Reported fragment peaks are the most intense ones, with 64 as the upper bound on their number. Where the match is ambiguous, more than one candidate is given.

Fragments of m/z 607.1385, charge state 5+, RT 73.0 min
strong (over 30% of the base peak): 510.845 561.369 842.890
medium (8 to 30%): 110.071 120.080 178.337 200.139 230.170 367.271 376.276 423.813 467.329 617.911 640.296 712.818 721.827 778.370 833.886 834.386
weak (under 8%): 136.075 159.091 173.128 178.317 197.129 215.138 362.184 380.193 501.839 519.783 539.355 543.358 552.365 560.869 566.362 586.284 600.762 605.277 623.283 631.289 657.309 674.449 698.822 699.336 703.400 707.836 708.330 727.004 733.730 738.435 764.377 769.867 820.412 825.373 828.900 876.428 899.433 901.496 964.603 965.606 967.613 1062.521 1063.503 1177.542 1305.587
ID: EIHQDWANREYIEIITSSIK[+229.1629]K[+229.1629] (0.99)
Formula: C131[13C]8H221N33[15N]2O40 | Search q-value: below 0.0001 | Source protein: Protein BRICK1 (BRK1, Q8WUW1) | Location: 11-31 | Measured neutral mass: 3030.656 Da
What each peak is: 376.276 y1, 367.271 y2(2+), 423.813 y3(2+), 467.329 y4(2+), 510.845 y5(2+), 561.369 y6(2+), 617.911 y7(2+), 674.449 y8(2+), 380.193 b3, 623.283 b5, 640.296 b10(2+), 721.827 b11(2+), 778.370 b12(2+), 842.890 b13(2+), 899.433 b14(2+), 501.839 y5-H2O(2+), 552.365 y6-H2O(2+), 362.184 b3-H2O, 631.289 b10-H2O(2+), 712.818 b11-H2O(2+), 833.886 b13-H2O(2+), 215.138 a2, 110.071 immonium H, 136.075 immonium Y, 159.091 immonium W, 230.170 intact tag, 834.386 b13-H2O(2+) M+1

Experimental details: Origin (species): Homo sapiens. Sample conditions: material: cultured cells. Proteolysis: trypsin. Instrument = Orbitrap Fusion Lumos; fragmentation = HCD.